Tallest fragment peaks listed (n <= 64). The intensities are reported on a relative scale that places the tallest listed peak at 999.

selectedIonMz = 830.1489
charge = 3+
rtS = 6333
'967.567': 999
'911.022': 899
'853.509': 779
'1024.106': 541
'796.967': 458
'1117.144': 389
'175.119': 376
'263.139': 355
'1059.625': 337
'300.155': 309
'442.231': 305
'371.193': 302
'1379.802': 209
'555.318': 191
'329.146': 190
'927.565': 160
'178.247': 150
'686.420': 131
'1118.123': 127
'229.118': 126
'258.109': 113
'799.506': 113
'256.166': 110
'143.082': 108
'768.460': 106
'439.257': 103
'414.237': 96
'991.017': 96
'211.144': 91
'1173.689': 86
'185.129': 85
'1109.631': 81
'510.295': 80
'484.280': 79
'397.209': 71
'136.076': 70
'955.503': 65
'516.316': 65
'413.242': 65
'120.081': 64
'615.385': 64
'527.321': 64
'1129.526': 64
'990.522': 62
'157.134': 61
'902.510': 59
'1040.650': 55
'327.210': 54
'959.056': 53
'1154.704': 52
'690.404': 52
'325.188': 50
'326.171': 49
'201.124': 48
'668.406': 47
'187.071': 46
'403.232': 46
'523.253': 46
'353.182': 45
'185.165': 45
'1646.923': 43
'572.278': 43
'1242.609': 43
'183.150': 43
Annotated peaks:
- b2, 143.082
- internal-AL-CO, 157.134
- y1, 175.119
- internal-AL, 185.129
- internal-DA, 187.071
- internal-LD-CO, 201.124
- internal-LD, 229.118
- b3, 256.166
- internal-ALD, 300.155
- b4-H2O, 353.182
- b4, 371.193
- y3, 403.232
- internal-LDAL, 413.242
- a5, 414.237
- b5, 442.231
- y4, 516.316
- a6, 527.321
- b6, 555.318
- y5, 615.385
- b7, 668.406
- y6, 686.420
- y12 2+, 690.404
- y13 2+, 768.460
- y14 2+, 796.967
- y7, 799.506
- y15 2+, 853.509
- y16-NH3 2+, 902.510
- y16 2+, 911.022
- y8, 927.565
- y17-NH3 2+, 959.056
- y17 2+, 967.567
- y18 2+, 1024.106
- y9, 1040.650
- y19 2+, 1059.625
- b11, 1109.631
- y20 2+, 1117.144
- y10, 1154.704
- y21 2+, 1173.689
- y12, 1379.802
Top candidate: AALDALIDLGRPQNIQLAVIIDR
Certainty: 99%
Alternatives: none close
Modifications: none
Elemental formula: C110H190N32O33
Calculated mass: 2487.4173 Da
Mass error: +3.0 ppm
Intensity explained: 79%
Protein match: Bifunctional protein PyrR (pyrR, Q2RK44)
Precursor neutral mass: 2487.425 Da

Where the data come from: organism=Moorella thermoacetica ATCC 39073. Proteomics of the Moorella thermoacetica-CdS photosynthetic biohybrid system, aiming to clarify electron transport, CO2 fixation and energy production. The peptides result from digestion with trypsin. MS instrument: Orbitrap Fusion Lumos | fragmentation: HCD.